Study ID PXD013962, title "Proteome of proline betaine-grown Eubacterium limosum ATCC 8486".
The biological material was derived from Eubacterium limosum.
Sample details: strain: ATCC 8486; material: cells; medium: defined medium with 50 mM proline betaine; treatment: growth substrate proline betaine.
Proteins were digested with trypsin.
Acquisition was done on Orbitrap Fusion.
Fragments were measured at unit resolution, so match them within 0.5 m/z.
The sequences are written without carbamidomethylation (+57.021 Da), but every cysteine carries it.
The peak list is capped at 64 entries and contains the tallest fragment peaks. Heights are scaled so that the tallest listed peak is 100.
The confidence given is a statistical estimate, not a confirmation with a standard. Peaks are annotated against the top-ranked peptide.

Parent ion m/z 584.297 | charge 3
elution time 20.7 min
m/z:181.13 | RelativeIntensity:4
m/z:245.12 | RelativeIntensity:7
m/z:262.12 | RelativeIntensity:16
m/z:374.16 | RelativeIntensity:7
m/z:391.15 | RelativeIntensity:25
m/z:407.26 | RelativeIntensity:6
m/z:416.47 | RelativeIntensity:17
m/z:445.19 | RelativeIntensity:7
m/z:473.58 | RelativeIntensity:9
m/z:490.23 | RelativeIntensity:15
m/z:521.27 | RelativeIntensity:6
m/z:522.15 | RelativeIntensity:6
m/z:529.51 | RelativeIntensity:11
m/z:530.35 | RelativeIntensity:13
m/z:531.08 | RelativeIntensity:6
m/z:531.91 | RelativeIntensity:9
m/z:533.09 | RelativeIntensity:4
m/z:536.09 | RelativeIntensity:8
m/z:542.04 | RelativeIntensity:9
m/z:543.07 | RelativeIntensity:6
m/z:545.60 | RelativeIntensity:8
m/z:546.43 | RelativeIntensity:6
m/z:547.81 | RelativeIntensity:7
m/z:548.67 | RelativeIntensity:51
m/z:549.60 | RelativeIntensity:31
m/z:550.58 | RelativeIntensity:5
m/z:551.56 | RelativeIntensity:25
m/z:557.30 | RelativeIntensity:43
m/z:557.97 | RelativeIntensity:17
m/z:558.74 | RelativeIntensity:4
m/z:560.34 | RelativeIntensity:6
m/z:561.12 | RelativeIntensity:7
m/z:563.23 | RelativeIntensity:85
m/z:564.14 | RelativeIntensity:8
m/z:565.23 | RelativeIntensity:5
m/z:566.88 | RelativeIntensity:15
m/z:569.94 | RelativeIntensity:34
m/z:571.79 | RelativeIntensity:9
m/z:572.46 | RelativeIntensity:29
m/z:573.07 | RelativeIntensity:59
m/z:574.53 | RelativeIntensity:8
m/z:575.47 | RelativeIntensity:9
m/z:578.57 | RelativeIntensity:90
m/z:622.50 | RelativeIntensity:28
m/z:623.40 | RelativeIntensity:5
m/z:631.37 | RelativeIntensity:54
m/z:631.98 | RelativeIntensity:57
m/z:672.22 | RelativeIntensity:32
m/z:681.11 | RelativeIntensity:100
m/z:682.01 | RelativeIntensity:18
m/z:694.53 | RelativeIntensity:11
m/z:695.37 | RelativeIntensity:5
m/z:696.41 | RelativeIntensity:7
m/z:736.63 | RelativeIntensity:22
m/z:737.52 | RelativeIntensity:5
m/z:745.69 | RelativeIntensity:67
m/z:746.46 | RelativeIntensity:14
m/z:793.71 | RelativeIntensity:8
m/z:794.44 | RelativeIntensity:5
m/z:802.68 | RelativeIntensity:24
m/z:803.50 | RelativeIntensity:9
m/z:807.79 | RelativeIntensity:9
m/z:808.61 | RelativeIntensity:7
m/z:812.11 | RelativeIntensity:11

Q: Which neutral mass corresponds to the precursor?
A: Neutral mass: 1749.869 Da; formula: (m/z − 1.00728) × 3.

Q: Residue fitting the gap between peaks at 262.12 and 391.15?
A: The distance between the peaks is 129.03, which fits the residue mass of glutamate (E), 129.04.

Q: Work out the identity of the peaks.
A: 694.53 -> y6+, 416.47 -> y7++ +H, 530.35 -> y9++ +ID, 631.37 -> y11++ +TT, 681.11 -> y12++ +V, 745.69 -> y13++ +E, 802.68 -> y14++ +N, 262.12 -> b2+ +M(ox)N, 391.15 -> b3+ +E, 490.23 -> b4+ +V, 529.51 -> b9++, 622.50 -> y11-H2O++, 736.63 -> y13-H2O++, 245.12 -> b2-NH3+, 374.16 -> b3-NH3+, 578.57 -> precursor-H2O+++, 695.37 -> y6+ iso1

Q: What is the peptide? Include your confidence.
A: M(ox)NEVTTIDHPLVTHK
Confidence: confident, 99%

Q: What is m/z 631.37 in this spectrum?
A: That peak, m/z 631.37, is y11++: the last 11 residues (TTIDHPLVTHK), charge 2+.

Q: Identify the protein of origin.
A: Uracil phosphoribosyltransferase (upp, A0AAC9QXS5), residues 1 to 15.